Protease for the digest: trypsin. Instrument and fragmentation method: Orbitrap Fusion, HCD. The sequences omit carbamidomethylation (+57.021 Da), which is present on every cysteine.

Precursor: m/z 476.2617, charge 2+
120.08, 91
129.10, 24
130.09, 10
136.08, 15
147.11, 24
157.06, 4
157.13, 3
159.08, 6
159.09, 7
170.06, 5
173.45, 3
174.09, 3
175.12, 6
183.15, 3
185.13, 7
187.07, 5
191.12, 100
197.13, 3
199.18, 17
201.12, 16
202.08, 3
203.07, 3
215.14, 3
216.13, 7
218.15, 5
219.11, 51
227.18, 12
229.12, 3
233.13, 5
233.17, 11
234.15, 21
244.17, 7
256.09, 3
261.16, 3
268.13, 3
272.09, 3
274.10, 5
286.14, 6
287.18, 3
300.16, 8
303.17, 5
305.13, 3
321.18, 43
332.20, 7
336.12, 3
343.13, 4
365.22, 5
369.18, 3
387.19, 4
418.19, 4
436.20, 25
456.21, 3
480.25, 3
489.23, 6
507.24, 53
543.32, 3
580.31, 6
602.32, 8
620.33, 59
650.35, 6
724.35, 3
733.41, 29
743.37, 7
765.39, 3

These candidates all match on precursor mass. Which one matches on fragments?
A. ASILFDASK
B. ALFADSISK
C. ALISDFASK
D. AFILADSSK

D, peptide AFILADSSK.

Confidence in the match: 0.99
Peak assignments:
y1 147.11
y2 234.15
y3 321.18
y4 436.20
y5 507.24
y6 620.33
y7 733.41
b2 219.11
b3 332.20
y1-H2O 129.10
y1-NH3 130.09
y2-H2O 216.13
y3-H2O 303.17
y4-H2O 418.19
y5-H2O 489.23
y6-H2O 602.32
a2 191.12
internal LA-CO 157.13
internal AD-CO 159.08
internal LA 185.13
internal AD 187.07
internal IL-CO 199.18
internal DS 203.07
internal IL 227.18
internal FI-CO 233.17
internal ADS-H2O 256.09
internal FI 261.16
internal ADS 274.10
internal LAD 300.16
internal LADS 387.19
immonium F 120.08